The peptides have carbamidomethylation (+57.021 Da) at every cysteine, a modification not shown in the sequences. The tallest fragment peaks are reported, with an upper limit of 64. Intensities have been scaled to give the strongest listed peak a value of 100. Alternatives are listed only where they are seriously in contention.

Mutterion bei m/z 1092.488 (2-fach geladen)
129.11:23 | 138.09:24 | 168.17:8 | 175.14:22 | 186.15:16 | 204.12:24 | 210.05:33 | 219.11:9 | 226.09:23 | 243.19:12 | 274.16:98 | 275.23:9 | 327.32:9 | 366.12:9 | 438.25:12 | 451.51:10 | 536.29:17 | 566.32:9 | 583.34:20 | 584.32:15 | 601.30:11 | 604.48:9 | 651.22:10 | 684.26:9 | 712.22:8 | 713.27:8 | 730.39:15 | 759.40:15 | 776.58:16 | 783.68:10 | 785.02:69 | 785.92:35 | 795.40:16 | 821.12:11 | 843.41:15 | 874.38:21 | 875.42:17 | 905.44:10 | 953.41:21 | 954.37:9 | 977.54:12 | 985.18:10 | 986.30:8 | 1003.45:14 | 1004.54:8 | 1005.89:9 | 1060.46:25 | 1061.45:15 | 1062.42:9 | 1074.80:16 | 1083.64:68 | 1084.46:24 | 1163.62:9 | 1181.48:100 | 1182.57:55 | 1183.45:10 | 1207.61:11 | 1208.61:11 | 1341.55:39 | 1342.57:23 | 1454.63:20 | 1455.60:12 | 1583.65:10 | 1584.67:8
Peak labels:
- y1, 175.14
- y2, 274.16
- y4, 536.29
- y5, 651.22
- y7, 795.40
- y9, 953.41
- y10, 1084.46
- y11, 1181.48
- y12, 1341.55
- y13, 1454.63
- y14, 1583.65
- y17++, 977.54
- b5, 601.30
- b6, 730.39
- b7, 843.41
- b8, 1003.45
- b5-H2O, 583.34
- b6-NH3, 713.27
- prec-H2O++, 1083.64
- y9 13C, 954.37
- b8 13C, 1004.54
- y11 13C, 1182.57
- y12 13C, 1342.57
- y13 13C, 1455.60
- y14 13C, 1584.67
Peptide: ETNKQELCPMGTGSDFDVR [0.99]
Molecular formula: C89H142N26O34S2
Intensity explained: 52%
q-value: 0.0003
Species: Homo sapiens
Residues whose order the peaks leave open: E1-T2, N3-Q5, G11-T12, G13-S14, F16-D17

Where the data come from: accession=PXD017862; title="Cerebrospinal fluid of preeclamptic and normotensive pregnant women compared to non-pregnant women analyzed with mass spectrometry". Sample species: Homo sapiens. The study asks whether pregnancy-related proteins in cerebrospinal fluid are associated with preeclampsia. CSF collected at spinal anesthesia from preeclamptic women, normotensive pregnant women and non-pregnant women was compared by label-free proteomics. Conditions of this sample: material: cerebrospinal fluid; clinical group: non-pregnant. Protease used: trypsin. The instrument in this experiment was Orbitrap Fusion Lumos; ions were fragmented by HCD. The fragment scans are low resolution (about ±0.5 m/z).